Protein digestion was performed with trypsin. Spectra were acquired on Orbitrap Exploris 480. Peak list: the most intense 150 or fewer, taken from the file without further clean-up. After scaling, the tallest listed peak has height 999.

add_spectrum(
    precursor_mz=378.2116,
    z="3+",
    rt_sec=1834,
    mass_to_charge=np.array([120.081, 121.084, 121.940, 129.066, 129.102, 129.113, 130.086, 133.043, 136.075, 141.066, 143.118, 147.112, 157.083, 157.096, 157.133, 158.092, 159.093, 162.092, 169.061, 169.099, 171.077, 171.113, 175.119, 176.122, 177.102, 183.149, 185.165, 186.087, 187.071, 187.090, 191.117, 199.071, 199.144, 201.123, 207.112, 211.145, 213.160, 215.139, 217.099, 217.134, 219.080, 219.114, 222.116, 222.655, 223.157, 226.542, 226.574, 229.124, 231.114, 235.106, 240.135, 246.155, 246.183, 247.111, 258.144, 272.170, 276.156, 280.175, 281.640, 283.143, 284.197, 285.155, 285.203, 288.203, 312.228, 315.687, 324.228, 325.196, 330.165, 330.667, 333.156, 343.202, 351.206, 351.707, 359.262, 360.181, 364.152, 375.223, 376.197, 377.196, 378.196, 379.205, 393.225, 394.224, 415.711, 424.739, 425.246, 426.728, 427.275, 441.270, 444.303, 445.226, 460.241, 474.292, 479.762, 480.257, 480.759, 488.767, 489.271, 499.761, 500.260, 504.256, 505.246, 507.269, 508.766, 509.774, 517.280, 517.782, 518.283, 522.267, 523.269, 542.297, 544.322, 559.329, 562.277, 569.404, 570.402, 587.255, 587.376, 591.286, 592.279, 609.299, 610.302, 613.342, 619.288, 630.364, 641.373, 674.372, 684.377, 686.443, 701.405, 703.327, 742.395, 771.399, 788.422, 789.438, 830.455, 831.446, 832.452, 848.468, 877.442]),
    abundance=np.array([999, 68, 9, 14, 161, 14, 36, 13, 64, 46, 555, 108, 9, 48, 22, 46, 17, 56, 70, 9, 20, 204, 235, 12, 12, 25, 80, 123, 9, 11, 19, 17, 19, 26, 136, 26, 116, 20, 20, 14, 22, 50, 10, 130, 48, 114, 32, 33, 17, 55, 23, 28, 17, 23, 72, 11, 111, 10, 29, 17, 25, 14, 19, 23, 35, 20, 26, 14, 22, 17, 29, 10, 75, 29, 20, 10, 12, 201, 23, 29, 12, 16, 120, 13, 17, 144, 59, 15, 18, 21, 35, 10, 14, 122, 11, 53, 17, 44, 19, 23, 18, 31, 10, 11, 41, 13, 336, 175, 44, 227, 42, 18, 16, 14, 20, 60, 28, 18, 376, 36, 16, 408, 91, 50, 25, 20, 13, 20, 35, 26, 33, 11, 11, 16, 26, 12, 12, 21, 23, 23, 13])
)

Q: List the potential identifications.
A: VGQFAADIRR
Reliability: 99%

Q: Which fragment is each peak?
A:
* 120.081 = imm. F
* 121.084 = imm. F iso1
* 129.102 = a2
* 129.113 = imm. R
* 157.096 = b2
* 158.092 = y1-NH3
* 175.119 = y1
* 176.122 = y1 iso1
* 222.655 = y3++
* 223.157 = y3++ iso1
* 285.155 = b3
* 315.687 = y5++
* 333.156 = int GQF
* 351.206 = y6++
* 351.707 = y6++ iso1
* 424.739 = y7++
* 427.275 = y3-NH3
* 444.303 = y3
* 479.762 = b9++
* 480.257 = y8-NH3++
* 480.759 = y8-NH3++ iso1
* 488.767 = y8++
* 489.271 = y8++ iso1
* 508.766 = y9-NH3++
* 517.280 = y9++
* 517.782 = y9++ iso1
* 518.283 = y9++ iso2
* 559.329 = y4
* 613.342 = y5-NH3
* 630.364 = y5
* 684.377 = y6-NH3
* 701.405 = y6
* 830.455 = y7-H2O
* 831.446 = y7-NH3
* 832.452 = y7-NH3 iso1
* 848.468 = y7

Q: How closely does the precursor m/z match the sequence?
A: m/z (calc) = 378.2122; error = -1.7 ppm.